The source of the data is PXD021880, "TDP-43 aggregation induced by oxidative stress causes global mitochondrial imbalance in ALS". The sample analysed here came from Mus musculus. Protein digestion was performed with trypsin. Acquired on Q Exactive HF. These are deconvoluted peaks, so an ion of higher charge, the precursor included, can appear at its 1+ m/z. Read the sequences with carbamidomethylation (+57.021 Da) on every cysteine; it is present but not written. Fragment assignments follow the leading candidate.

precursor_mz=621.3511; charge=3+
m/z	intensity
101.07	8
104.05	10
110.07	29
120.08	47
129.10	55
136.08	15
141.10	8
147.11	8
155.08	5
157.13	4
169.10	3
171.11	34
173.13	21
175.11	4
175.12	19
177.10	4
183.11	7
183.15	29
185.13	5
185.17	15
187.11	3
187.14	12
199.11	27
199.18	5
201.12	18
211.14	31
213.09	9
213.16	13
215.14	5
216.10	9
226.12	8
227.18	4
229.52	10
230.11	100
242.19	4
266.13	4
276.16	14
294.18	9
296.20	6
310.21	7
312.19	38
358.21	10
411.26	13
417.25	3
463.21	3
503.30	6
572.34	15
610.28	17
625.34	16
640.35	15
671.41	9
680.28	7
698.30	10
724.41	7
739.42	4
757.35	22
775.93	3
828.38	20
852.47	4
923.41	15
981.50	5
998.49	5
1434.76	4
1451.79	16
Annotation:
y2 +PN: 230.11
y3 +K: 358.21
y5 +TL: 572.34
y6 +V: 671.41
y13: 1451.79
y14(2+) +V: 775.93
b2 +TP: 199.11
b3 +L: 312.19
b4 +V: 411.26
y2-17: 213.09
y13-17: 1434.76
b3-18: 294.18
a2: 171.11
internal-PLV: 310.21
imm Q: 101.07
imm H: 110.07
Rank 1: TPLVTVSDLQHVTLKPN
Chance of being right: 0.90
Formula: C83H140N22O26 | Calculated mass: 1861.0309 Da | Precursor error: +0.3 ppm | Bonds covered: 7 of 16 | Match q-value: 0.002 | Source protein: Proline-rich protein 11 (Prr11, Q8BHE0) | Stretches of unproven order: T1-P2, T5-H11, T13-L14, P16-N17